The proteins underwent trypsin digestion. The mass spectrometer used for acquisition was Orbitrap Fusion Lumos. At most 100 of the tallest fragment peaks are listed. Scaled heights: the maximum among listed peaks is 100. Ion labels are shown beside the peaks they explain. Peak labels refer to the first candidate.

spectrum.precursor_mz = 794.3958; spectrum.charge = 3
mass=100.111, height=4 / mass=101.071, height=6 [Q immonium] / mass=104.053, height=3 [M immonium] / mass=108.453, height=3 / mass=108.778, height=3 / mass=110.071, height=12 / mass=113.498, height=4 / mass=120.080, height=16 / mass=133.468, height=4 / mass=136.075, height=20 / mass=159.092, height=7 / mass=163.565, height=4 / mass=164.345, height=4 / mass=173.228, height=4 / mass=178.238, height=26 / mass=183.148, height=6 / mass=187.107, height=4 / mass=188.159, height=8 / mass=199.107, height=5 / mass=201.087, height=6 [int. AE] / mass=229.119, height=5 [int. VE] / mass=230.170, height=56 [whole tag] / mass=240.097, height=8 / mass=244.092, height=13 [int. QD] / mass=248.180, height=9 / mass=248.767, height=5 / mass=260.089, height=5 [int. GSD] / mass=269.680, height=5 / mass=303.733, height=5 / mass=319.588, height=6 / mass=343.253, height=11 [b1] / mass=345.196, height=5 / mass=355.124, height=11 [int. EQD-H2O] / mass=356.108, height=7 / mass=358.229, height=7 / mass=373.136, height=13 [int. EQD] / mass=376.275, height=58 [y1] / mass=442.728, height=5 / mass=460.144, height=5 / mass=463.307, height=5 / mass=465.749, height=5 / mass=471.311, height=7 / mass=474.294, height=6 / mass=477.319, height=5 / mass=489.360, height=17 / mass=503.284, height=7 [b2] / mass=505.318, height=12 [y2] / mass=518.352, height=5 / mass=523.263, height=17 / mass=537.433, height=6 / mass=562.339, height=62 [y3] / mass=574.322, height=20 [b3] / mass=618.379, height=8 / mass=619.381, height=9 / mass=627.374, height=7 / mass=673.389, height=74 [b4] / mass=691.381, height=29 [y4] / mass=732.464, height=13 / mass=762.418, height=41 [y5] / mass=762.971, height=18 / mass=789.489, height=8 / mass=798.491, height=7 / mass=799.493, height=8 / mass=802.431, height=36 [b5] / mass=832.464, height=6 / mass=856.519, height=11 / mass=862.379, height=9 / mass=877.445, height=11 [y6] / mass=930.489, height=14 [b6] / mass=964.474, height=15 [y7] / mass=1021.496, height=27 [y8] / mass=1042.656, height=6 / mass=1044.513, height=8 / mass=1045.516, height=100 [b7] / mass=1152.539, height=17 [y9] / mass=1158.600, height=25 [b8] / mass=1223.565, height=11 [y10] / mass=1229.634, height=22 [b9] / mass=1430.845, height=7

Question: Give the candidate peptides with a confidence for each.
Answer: [TMT6plex]-LC[Carbamidomethyl]AVEQDLAMGSDAEGEK[TMT6plex]
Confidence: 99%

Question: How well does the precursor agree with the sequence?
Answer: Computed m/z 794.3958, giving 0.0 ppm error.

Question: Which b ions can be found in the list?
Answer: b1, b2, b3, b4, b5, b6, b7, b8 and b9.

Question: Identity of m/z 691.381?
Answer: It is y4 at m/z 691.381: the last 4 residues (EGEK), charge 1+.